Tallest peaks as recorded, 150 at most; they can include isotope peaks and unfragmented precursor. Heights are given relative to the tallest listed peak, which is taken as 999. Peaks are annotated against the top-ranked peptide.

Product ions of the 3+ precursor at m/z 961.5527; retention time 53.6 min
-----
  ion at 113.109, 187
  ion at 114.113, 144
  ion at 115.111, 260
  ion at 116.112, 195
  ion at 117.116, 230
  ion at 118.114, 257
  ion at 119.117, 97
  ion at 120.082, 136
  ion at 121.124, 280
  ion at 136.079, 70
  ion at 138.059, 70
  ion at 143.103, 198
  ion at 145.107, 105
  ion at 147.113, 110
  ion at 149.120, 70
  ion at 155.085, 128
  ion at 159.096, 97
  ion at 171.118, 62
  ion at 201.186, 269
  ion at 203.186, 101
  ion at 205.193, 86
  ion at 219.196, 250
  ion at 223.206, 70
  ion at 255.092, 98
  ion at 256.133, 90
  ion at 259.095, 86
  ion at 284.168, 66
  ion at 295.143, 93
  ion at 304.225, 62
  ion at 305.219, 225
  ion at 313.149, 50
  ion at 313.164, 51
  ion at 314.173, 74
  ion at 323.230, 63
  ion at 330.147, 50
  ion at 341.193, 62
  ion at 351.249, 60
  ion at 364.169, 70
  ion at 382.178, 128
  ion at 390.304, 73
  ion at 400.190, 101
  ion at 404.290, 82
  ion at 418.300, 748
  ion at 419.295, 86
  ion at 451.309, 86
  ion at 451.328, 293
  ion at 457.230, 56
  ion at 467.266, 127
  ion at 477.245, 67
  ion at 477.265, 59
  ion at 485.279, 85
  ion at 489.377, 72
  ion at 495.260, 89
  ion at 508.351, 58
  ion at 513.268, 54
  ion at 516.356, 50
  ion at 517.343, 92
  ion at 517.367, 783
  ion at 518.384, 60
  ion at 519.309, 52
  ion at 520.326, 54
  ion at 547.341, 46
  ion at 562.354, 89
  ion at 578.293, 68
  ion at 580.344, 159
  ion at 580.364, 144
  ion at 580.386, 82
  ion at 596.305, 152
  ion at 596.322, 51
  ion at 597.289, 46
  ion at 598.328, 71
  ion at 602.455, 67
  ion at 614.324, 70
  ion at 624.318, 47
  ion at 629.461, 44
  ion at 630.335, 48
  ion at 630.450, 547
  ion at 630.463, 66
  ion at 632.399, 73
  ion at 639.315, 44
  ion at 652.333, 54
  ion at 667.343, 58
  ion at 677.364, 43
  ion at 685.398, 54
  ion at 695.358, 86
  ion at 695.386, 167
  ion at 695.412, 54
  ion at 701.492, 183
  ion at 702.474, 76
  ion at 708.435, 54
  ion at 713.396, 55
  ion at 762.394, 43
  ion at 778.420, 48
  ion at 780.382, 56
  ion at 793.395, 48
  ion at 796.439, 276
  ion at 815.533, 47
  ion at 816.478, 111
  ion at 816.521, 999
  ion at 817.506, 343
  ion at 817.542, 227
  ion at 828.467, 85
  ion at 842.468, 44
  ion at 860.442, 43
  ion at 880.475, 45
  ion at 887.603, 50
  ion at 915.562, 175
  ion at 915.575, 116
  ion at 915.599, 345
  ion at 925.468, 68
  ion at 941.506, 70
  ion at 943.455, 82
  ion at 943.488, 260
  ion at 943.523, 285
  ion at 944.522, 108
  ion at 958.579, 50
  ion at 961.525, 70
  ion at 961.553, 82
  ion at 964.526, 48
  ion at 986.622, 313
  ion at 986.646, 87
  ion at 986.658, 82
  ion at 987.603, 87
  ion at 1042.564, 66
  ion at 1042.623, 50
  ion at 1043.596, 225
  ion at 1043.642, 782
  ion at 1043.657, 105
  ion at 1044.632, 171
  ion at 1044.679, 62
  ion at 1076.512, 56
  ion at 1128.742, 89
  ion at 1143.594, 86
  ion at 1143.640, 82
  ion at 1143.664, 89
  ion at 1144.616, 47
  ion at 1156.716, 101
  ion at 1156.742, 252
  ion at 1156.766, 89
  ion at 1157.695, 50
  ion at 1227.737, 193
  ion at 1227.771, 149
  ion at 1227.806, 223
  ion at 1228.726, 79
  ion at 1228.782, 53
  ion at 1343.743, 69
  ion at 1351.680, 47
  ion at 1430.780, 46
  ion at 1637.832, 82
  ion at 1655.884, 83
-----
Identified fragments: 113.11 [tag reporter]; 114.11 [tag reporter]; 115.11 [tag reporter]; 116.11 [tag reporter]; 117.12 [tag reporter]; 118.11 [tag reporter]; 119.12 [tag reporter]; 390.30 [a1]; 418.30 [b1]; 451.33 [y1]; 489.38 [a2]; 513.27 [PGTGSL internal]; 517.37 [b2]; 562.35 [y2-H2O]; 580.36 [y2]; 602.46 [a3]; 630.45 [b3]; 695.39 [y3]; 701.49 [b4]; 778.42 [y4-H2O]; 796.44 [y4]; 816.52 [b5]; 915.58 [b6]; 943.49 [y5]; 961.55 [prec 3+]; 986.62 [b7]; 1042.56 [y6]; 1043.64 [b8]; 1143.64 [y7]; 1156.72 [b9]; 1227.77 [b10]; 1228.78 [b10 13C]; 1343.74 [y9]; 1655.88 [y13]
Rank 1: [iTRAQ8plex]-LVIADVAGLAPGTGSLTVFTN[Deamidated]EK[iTRAQ8plex]
Match probability: 99%
Alternative assignments: n/a
Modified residues: an iTRAQ 8-plex tag on the N-terminus, deamidation on N21 and an iTRAQ 8-plex tag on K23
Elemental formula: C116[13C]14H216N30[15N]2O40
Theoretical neutral mass: 2881.6262 Da
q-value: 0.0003
Order not fixed by the main ion series: P11-G14, S15-L16

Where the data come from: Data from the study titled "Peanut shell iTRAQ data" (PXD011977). The sample analysed here came from Arachis hypogaea. Recorded for this sample: run type: fraction series; material: shell; extract: high-pH reversed-phase peptide fraction; itraq channels: mixed treatment conditions. The peptides come from proteins digested with trypsin. Mass spectrometer: TripleTOF 5600.